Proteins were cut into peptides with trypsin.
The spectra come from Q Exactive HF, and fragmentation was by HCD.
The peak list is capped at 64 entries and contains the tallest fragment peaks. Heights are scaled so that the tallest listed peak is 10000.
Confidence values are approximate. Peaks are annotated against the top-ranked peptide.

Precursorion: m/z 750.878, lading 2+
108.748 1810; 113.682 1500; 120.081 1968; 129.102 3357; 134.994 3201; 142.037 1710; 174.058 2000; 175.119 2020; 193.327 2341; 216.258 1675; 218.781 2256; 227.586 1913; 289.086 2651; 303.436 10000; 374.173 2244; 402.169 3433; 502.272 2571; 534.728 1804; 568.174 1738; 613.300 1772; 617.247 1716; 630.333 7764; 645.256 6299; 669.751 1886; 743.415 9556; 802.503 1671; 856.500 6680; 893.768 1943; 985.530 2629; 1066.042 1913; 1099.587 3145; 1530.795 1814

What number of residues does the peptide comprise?
12 residues long.

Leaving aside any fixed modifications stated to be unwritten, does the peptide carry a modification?
Yes. Modification list: acetylation on the N-terminus.

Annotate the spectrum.
174.058 -> b1 | 175.119 -> y1 | 289.086 -> b2 | 374.173 -> a3 | 402.169 -> b3 | 502.272 -> y4 | 613.300 -> y5-NH3 | 630.333 -> y5 | 645.256 -> b5 | 743.415 -> y6 | 856.500 -> y7 | 985.530 -> y8 | 1099.587 -> y9

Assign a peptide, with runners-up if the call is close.
[Acetyl]-MDLNELLQQAQR
Confidence: confident
Not ruled out: nothing close

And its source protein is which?
Nuclear pore protein (Dvir\GJ19033, B4M326), residues 1 to 12.

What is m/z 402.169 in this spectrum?
At m/z 402.169: b3, corresponding to the first 3 residues (MDL), charge 1+.

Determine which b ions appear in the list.
b1, b2, b3 and b5.

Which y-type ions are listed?
y1, y4, y5, y6, y7, y8 and y9.